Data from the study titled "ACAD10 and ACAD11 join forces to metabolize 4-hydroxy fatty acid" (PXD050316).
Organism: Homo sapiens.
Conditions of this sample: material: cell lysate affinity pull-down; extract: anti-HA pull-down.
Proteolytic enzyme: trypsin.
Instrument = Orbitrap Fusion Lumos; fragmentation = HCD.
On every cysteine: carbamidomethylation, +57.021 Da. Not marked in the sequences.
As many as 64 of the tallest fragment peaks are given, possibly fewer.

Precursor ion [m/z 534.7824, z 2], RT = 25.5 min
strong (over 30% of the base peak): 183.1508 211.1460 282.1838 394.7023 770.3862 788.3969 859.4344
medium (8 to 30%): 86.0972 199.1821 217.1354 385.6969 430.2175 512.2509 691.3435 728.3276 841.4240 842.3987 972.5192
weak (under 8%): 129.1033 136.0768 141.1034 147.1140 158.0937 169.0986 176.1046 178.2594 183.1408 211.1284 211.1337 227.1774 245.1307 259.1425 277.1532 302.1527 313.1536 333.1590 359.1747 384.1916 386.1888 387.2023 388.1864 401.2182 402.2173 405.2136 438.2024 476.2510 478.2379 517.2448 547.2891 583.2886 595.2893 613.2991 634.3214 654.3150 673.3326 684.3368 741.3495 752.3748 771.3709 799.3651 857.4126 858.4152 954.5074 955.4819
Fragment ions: 86.0972 = imm. L/I; 129.1033 = y1-H2O; 147.1140 = y1; 199.1821 = a2; 227.1774 = b2; 654.3150 = y6; 741.3495 = y7; 842.3987 = y8; 955.4819 = y9
Best candidate: ILTSTGFSDK - 70%